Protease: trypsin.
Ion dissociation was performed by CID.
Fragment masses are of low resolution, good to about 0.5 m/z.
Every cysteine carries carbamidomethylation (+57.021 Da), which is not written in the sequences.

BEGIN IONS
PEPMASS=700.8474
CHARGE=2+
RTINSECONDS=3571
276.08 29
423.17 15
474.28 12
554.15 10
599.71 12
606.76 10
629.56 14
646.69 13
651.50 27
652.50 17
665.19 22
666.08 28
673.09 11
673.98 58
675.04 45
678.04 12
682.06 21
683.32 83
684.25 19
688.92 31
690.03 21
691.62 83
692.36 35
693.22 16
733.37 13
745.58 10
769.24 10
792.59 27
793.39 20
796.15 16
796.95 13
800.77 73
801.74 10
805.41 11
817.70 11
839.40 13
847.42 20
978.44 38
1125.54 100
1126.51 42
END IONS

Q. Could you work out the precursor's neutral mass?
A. The calculation (m/z − 1.00728) × 2 returns 1399.680 Da.

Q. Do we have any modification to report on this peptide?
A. Modifications to report: none.

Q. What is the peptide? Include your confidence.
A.
1. FQFMNSATVLDK	secure

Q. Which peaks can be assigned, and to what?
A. b2 at 276.08, b3 at 423.17, y4 at 474.28, b4 at 554.15, parent-H2O(2+) at 691.62, y7 at 733.37, y8 at 847.42, y9 at 978.44, y10 at 1125.54, y10+i at 1126.51